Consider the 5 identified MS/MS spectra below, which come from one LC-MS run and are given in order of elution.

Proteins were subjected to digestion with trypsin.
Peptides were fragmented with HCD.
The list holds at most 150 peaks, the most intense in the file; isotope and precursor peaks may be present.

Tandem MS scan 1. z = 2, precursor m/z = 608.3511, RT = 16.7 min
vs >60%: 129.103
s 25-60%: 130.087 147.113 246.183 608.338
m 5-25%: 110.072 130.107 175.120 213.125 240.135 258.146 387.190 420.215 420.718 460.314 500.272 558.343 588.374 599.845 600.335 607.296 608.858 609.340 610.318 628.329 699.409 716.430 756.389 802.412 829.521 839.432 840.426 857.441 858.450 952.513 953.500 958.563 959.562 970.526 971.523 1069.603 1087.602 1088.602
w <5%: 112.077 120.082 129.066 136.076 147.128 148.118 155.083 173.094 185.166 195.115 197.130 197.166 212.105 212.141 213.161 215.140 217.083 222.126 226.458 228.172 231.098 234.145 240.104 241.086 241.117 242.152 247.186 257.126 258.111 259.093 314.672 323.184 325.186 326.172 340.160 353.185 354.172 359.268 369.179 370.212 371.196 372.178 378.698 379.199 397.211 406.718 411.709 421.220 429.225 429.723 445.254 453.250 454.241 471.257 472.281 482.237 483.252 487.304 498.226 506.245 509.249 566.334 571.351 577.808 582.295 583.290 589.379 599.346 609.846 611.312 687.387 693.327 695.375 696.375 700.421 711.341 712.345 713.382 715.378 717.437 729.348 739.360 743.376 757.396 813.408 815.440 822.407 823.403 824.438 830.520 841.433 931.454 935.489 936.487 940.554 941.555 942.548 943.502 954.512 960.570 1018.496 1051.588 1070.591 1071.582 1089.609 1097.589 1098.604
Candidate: KEELQQTIVK
Estimated probability: 0.99
Molecular formula: C53H94N14O18
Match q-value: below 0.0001
Residues the ladder does not order: none
Identified fragments: y1 = 147.113, y2 = 246.183, y3 = 359.268, y4 = 460.314, y5 = 588.374, y6 = 716.430, y7 = 829.521, y8 = 958.563, y9 = 1087.602, b2 = 258.146, b3 = 387.190, b4 = 500.272, b5 = 628.329, b5^2+ = 314.672, b6 = 756.389, b6^2+ = 378.698, b7 = 857.441, b7^2+ = 429.225, b8 = 970.526, b9 = 1069.603, y1-H2O = 129.103, y1-NH3 = 130.087, y2-H2O = 228.172, y5-NH3 = 571.351, y6-NH3 = 699.409, y8-H2O = 940.554, y9-NH3 = 1070.591, b2-H2O = 240.135, b2-NH3 = 241.117, b3-H2O = 369.179, b4-NH3 = 483.252, b5-H2O = 610.318, b5-NH3 = 611.312, b6-NH3 = 739.360, b7-H2O = 839.432, b7-H2O^2+ = 420.215, b8-H2O = 952.513, b8-NH3 = 953.500, b9-H2O = 1051.588, a4 = 472.281, a5 = 600.335, precursor-H2O^2+ = 599.346, precursor-NH3^2+ = 599.845, int. IV-CO = 185.166, int. TI-H2O = 197.130, int. IV = 213.161, int. TI = 215.140, int. EE-CO = 231.098, int. LQ = 242.152, int. QQ = 257.126, int. EE = 259.093, int. ELQ-H2O = 353.185, int. LQQ = 370.212, int. ELQ = 371.196, int. EEL = 372.178, int. LQQT = 471.257, y1-H2O M+1 = 130.107, y1 M+1 = 148.118, y2 M+1 = 247.186, b6^2+ M+1 = 379.199, b7-H2O^2+ M+1 = 420.718, b7-H2O^2+ M+2 = 421.220, b7^2+ M+1 = 429.723, y5 M+1 = 589.379, y6 M+1 = 717.437, b6 M+1 = 757.396, y7 M+1 = 830.520, b7 M+1 = 858.450, y8-H2O M+1 = 941.555, y8 M+1 = 959.562, y8 M+2 = 960.570, b8 M+1 = 971.523, y9 M+1 = 1088.602, y9 M+2 = 1089.609

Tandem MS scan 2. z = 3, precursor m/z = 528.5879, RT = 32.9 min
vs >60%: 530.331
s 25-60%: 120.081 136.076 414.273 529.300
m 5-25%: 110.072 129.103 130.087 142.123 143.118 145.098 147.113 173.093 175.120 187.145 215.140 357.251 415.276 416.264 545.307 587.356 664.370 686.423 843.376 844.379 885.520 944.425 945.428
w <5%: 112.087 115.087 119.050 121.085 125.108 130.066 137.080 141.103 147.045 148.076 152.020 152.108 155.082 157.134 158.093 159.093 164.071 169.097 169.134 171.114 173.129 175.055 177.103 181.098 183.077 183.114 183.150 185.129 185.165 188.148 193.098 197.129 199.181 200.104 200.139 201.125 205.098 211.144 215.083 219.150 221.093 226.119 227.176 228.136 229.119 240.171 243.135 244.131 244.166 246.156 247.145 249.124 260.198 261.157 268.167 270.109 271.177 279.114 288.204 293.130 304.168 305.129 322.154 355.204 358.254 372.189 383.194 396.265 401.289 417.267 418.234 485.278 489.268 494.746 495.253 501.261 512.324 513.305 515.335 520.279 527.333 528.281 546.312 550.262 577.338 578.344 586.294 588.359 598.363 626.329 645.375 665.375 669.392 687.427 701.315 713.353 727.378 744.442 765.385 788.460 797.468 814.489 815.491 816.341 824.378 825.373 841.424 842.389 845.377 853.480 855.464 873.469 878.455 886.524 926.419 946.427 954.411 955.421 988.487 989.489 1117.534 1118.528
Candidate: YGFVEFNTHAAAEK
Estimated probability: 0.99
Molecular formula: C73H102N18O22
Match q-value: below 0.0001
Residues the ladder does not order: Y1-G2, F3-V4, A11-E13
Identified fragments: y1 = 147.113, y4 = 418.234, y5 = 489.268, y6 = 626.329, y7 = 727.378, y8 = 841.424, y9 = 988.487, y9^2+ = 494.746, y10 = 1117.534, b2 = 221.093, y1-H2O = 129.103, y1-NH3 = 130.087, y10-H2O^2+ = 550.262, a2 = 193.098, imm H = 110.072, imm F = 120.081, imm Y = 136.076, imm F M+1 = 121.085, imm Y M+1 = 137.080, y9 M+1 = 989.489, y10 M+1 = 1118.528

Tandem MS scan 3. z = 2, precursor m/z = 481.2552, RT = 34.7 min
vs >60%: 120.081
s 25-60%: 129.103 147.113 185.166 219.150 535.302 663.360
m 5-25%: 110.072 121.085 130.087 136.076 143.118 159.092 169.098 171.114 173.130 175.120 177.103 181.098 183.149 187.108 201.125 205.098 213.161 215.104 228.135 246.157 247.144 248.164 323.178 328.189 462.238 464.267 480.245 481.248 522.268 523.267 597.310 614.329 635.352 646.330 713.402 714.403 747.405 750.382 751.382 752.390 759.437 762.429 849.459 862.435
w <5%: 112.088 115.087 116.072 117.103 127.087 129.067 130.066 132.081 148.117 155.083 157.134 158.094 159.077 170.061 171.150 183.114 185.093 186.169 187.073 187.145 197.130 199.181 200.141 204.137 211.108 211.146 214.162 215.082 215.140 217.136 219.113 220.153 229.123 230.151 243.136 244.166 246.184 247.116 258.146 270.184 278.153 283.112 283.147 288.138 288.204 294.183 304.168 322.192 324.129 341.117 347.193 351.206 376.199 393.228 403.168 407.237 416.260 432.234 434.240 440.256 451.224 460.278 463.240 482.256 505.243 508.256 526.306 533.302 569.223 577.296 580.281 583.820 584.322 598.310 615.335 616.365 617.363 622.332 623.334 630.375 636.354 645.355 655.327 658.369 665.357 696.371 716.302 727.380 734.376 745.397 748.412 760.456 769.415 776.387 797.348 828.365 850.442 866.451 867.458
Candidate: VDMGVLAEK
Estimated probability: 0.90
Molecular formula: C41H72N10O14S
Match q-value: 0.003
Residues the ladder does not order: A7-E8
Identified fragments: y1 = 147.113, y3 = 347.193, y4 = 460.278, y6 = 616.365, y7 = 747.405, y8 = 862.435, b2 = 215.104, b4 = 403.168, y1-H2O = 129.103, y1-NH3 = 130.087, y2-H2O = 258.146, b6-H2O = 597.310, a2 = 187.108, y1 M+1 = 148.117, b6-H2O M+1 = 598.310, y6 M+1 = 617.363, y7 M+1 = 748.412

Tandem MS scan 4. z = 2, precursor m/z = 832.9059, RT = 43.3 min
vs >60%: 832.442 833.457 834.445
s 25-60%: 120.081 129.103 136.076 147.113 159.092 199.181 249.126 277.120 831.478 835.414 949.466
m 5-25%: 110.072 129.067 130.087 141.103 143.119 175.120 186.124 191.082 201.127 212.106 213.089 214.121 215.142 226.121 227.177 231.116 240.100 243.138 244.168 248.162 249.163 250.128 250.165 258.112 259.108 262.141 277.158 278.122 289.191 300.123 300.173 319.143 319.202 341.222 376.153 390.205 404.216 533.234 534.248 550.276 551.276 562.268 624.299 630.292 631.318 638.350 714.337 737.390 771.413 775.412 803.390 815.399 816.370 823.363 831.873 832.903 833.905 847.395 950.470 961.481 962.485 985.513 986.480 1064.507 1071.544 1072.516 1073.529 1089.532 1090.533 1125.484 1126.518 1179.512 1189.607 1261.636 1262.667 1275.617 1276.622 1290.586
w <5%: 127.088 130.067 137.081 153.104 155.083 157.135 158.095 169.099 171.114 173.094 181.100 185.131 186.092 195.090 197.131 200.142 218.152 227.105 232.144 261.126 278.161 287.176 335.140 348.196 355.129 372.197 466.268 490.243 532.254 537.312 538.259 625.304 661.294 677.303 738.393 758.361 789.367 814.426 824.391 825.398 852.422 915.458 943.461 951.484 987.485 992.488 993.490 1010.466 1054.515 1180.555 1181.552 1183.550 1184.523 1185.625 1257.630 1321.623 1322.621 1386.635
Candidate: EFLWQEGHTAFATK
Estimated probability: 0.99
Molecular formula: C78H109N19O22
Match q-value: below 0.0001
Residues the ladder does not order: E1-F2, E6-G7
Identified fragments: y1 = 147.113, y2 = 248.162, y3 = 319.202, y4 = 466.268, y5 = 537.312, y6 = 638.350, y7 = 775.412, y9 = 961.481, y10 = 1089.532, y11 = 1275.617, b2 = 277.120, b3 = 390.205, y1-H2O = 129.103, y1-NH3 = 130.087, y8-H2O = 814.426, y8-NH3 = 815.399, y9-H2O = 943.461, y10-NH3 = 1072.516, b2-H2O = 259.108, b3-H2O = 372.197, b6-NH3 = 816.370, b10-H2O = 1181.552, a2 = 249.126, precursor-NH3^2+ = 824.391, imm H = 110.072, imm F = 120.081, imm W = 159.092, a2 M+1 = 250.128, b2 M+1 = 278.122, y9 M+1 = 962.485, y10 M+1 = 1090.533, y11 M+1 = 1276.622
Likely interfering peptide: LLEQDDPDLGYDAAK (2+, m/z 831.90): y2 = 218.152, b2 = 227.177, y3 = 289.191, y4 = 404.216, y6 = 624.299, b6 = 714.337, y7 = 737.390, y9 = 949.466

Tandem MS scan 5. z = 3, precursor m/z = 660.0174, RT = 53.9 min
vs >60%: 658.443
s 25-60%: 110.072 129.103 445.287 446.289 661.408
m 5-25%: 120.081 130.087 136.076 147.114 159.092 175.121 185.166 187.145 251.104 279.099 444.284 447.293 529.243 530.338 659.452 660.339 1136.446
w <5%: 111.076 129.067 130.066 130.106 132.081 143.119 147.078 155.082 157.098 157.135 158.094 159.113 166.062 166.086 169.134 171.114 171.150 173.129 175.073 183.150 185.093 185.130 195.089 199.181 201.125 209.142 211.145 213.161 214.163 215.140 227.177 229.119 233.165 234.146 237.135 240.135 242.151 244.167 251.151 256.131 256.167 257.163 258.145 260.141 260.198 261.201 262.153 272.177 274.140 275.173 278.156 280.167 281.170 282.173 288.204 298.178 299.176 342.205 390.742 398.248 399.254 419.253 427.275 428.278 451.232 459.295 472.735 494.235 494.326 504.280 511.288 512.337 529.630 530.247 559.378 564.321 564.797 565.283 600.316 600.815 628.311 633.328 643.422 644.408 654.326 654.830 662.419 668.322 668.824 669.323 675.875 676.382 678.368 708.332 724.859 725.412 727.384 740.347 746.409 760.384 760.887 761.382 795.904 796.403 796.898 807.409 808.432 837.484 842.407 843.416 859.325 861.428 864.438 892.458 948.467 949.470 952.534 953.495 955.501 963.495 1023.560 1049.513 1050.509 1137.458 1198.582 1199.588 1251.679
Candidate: DYIHVVDLADGHIAALQK
Estimated probability: 0.99
Molecular formula: C89H140N24O27
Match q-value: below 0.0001
Residues the ladder does not order: D1-Y2
Identified fragments: y1 = 147.114, y2 = 275.173, y4 = 459.295, y5 = 530.338, y6 = 643.422, y7^2+ = 390.742, y8^2+ = 419.253, y9 = 952.534, y10 = 1023.560, y12 = 1251.679, y13^2+ = 675.875, y14^2+ = 725.412, y15^3+ = 529.630, b2 = 279.099, b4 = 529.243, b5 = 628.311, b6 = 727.384, b7 = 842.407, b8 = 955.501, b11 = 1198.582, b12^2+ = 668.322, b13^2+ = 724.859, b14^2+ = 760.384, b15^2+ = 795.904, y1-H2O = 129.103, y1-NH3 = 130.087, y2-H2O = 257.163, y2-NH3 = 258.145, a2 = 251.104, a5 = 600.316, int. IAA = 256.167, int. HVVD = 451.232, imm H = 110.072, imm Y = 136.076, imm H M+1 = 111.076, y1-H2O M+1 = 130.106, b4 M+1 = 530.247, b12^2+ M+1 = 668.824, b12^2+ M+2 = 669.323, y13^2+ M+1 = 676.382, b14^2+ M+1 = 760.887, b14^2+ M+2 = 761.382, b15^2+ M+1 = 796.403, b15^2+ M+2 = 796.898, b7 M+1 = 843.416, b11 M+1 = 1199.588